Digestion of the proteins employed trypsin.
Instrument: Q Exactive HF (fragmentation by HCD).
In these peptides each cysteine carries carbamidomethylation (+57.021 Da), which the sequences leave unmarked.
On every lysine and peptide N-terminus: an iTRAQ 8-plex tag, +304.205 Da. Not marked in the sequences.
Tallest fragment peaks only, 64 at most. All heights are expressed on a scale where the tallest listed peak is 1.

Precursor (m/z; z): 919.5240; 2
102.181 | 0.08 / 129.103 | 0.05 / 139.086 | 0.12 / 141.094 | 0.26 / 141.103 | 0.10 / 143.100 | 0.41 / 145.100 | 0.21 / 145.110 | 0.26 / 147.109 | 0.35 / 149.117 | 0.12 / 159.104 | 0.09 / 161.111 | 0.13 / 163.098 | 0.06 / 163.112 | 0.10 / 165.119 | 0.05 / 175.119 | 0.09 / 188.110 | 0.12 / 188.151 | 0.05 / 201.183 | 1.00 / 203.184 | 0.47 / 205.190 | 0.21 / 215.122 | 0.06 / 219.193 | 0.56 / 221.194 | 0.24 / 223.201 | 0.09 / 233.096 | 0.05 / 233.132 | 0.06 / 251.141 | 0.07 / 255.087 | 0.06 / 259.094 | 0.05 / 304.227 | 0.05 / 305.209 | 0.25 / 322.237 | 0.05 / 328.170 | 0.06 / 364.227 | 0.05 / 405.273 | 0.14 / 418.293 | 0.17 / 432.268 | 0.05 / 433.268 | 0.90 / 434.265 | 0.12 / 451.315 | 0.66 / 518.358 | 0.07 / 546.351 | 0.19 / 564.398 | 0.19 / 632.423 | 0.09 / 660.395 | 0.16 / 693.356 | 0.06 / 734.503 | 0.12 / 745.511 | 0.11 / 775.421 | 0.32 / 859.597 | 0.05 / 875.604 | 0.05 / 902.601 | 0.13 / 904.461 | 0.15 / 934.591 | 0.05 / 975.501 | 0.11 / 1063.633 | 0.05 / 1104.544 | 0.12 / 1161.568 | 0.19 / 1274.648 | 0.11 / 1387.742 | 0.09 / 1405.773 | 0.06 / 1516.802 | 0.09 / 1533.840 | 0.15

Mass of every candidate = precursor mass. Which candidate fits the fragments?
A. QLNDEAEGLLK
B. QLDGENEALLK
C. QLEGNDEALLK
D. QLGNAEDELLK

Which one? A, QLNDEAEGLLK. In terms of matched b and y ions, the counts are 16 for A, 8 for B, 8 for C and 8 for D.

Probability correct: 99%
Explained peaks: whole tag 305.209; a1 405.273; b1 433.268; y1 451.315; a2 518.358; b2 546.351; y2 564.398; b3 660.395; y4 734.503; b4 775.421; b5 904.461; y6 934.591; b6 975.501; y7 1063.633; b7 1104.544; b8 1161.568; b9 1274.648; b10 1387.742; y10 1405.773